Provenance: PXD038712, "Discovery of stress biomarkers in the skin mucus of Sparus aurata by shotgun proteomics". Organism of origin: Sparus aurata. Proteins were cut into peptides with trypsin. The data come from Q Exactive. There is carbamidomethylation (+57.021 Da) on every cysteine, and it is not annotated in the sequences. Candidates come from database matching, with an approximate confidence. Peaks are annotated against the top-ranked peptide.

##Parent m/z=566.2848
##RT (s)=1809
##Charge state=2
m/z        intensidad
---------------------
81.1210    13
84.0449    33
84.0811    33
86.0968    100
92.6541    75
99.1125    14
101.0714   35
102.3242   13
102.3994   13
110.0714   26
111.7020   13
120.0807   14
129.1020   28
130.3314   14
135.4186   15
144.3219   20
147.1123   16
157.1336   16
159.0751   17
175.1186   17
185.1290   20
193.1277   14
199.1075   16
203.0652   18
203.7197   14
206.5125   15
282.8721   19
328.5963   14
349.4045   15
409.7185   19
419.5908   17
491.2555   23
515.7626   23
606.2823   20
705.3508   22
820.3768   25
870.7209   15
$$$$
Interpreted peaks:
mz,ion
175.1186,y1
491.2555,y4
606.2823,y5
705.3508,y6
820.3768,y7
515.7626,y9++
199.1075,b2
84.0449,Q-NH3 immonium
86.0968,L/I immonium
101.0714,Q immonium
ID: TPLDVDSTQR, 99%
Formula: C46H78N14O19
Explained intensity: 37%
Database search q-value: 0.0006
Precursor neutral mass: 1130.555 Da
Stretches of unproven order: S7-Q9